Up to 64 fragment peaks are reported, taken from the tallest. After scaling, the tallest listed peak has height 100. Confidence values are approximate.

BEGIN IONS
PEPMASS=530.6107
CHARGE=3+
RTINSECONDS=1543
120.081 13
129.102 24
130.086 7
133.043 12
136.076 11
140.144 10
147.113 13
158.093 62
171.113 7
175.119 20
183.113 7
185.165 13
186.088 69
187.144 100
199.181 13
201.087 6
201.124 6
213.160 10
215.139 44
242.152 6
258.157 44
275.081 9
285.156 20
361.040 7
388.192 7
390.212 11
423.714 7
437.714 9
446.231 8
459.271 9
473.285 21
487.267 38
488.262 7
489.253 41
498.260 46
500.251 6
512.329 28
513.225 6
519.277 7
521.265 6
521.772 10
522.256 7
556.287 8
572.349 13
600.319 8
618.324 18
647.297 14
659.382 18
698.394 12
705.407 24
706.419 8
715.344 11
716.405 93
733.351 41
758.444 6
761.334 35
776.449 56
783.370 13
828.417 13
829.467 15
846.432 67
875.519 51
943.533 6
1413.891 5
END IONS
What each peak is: 175.119 y1, 473.285 y4, 572.349 y5, 659.382 y6, 716.405 y7, 943.533 y9, 388.192 b4, 487.267 b5, 647.297 b6, 761.334 b7, 437.714 b8++, 158.093 y1-NH3, 698.394 y7-H2O, 186.088 b4-NH3++, 459.271 a5, 285.156 int NLG, 133.043 immonium C(cam)
Proposed sequence: RSSGVC[Carbamidomethyl]NLGSVNLAR
Confidence: 99%
Chemical formula: C63H112N24O22S; Share of listed intensity explained: 34%; Backbone bonds with an ion: 9 of 14; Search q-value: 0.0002

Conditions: Proteins were cut into peptides with trypsin. Acquisition: HCD on LTQ Orbitrap Elite.